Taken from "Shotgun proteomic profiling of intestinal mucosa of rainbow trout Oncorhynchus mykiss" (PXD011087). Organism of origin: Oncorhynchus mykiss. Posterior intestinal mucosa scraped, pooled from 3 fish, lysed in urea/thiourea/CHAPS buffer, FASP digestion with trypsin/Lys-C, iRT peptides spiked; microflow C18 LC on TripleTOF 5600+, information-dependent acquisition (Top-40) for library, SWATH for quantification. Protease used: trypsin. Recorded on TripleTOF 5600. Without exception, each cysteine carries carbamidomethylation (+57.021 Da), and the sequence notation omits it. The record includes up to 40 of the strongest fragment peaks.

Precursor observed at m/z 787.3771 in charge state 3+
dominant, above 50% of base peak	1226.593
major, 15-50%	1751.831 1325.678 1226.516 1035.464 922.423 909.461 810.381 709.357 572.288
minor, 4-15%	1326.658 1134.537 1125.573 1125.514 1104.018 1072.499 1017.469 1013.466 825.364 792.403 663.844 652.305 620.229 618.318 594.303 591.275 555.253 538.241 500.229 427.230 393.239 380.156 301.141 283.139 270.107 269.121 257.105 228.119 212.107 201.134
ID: GPGGGPDAPTDLVTSEVTHYSFR
Probability correct: 90%
Other possibilities: nothing close
Elemental formula: C103H154N28O36; Calculated monoisotopic mass: 2359.1081 Da; Explained intensity: 46%; Bond coverage: 8 of 22; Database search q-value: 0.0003
What each peak is: 1226.593 is y10, 810.381 is y6, 909.461 is y7, 1035.464 is b12, 572.288 is y4, 1751.831 is y15, 555.253 is y4-NH3, 270.107 is internal GPD, 1017.469 is b12-H2O, 1134.537 is b13, 1125.514 is y9, 269.121 is b4